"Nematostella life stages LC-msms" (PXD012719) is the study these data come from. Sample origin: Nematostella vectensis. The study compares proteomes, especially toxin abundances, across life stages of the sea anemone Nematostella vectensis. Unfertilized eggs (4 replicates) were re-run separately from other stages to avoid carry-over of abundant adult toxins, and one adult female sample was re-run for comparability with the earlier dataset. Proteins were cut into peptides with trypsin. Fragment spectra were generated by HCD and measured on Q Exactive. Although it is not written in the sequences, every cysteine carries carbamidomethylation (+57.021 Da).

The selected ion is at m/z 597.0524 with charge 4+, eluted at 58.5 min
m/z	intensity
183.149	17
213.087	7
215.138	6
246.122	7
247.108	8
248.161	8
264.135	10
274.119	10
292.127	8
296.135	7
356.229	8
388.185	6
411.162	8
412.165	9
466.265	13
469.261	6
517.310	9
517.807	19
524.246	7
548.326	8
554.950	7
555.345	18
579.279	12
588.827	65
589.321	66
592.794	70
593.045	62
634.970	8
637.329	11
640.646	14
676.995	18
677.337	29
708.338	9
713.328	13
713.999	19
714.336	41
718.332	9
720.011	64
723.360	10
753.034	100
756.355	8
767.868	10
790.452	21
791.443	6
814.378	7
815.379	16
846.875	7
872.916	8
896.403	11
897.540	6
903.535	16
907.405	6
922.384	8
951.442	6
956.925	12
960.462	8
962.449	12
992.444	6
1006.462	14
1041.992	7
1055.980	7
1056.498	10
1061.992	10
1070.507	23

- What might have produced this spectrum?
  1) KVEQRPEVFDRYDQEYGVK, probability 0.99

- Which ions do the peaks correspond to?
  y4 = 466.265, y6 = 723.360, y9²⁺ = 579.279, y14²⁺ = 872.916, y16³⁺ = 676.995, y17³⁺ = 720.011, y18³⁺ = 753.034, b13³⁺ = 554.950, b15²⁺ = 960.462, b15³⁺ = 640.646, b16²⁺ = 1041.992, b17²⁺ = 1070.507, b17³⁺ = 713.999, y13-H2O²⁺ = 815.379, y16-NH3²⁺ = 1006.462, b15-H2O²⁺ = 951.442, b17-NH3²⁺ = 1061.992, parent-NH3⁴⁺ = 592.794, parent-NH3⁴⁺ 13C = 593.045, b17³⁺ 13C = 714.336

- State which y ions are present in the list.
  y4, y6, y9, y14, y16, y17 and y18.

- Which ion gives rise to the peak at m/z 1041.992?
  For m/z 1041.992, the assignment is b16²⁺: the first 16 residues (KVEQRPEVFDRYDQEY), charge 2+.

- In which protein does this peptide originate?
  Tight junction protein ZO-1 (NEMVEDRAFT_v1g242549, A7S398), residues 589 to 607.

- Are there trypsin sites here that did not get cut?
  The peptide has 2, after K1 and R11.